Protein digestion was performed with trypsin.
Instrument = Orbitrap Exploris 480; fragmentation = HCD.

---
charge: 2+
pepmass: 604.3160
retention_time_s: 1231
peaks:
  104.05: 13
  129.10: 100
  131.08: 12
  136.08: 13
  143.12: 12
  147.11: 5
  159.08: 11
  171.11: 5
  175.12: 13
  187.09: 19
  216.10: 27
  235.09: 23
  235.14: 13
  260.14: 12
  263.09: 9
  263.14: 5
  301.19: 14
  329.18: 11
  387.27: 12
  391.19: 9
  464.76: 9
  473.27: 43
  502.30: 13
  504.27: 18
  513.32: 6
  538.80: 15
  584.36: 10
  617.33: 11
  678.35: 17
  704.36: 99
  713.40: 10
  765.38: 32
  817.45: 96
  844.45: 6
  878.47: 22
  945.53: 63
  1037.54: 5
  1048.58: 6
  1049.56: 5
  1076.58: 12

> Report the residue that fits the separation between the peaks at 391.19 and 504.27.
The two peaks differ by 113.08; this matches leucine or isoleucine (L/I), residue mass 113.08.

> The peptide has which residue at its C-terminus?
R, that is, arginine.

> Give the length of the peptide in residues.
Its length is 10 residues.

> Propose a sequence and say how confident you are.
MMKISDDVLR (99%)

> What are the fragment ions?
104.05 = Imm-M, 175.12 = y1, 235.09 = a2, 260.14 = int(MK), 263.09 = b2, 387.27 = y3, 391.19 = b3, 464.76 = y8-NH3²⁺, 473.27 = y8²⁺, 502.30 = y4, 504.27 = b4, 538.80 = y9²⁺, 617.33 = y5, 704.36 = y6, 817.45 = y7, 1076.58 = y9
Probable second peptide in the scan: SAGLISPAEYAK (2+, m/z 603.83): 147.11 = y1, 159.08 = b2, 216.10 = b3, 329.18 = b4, 678.35 = y6, 765.38 = y7, 878.47 = y8, 1048.58 = y10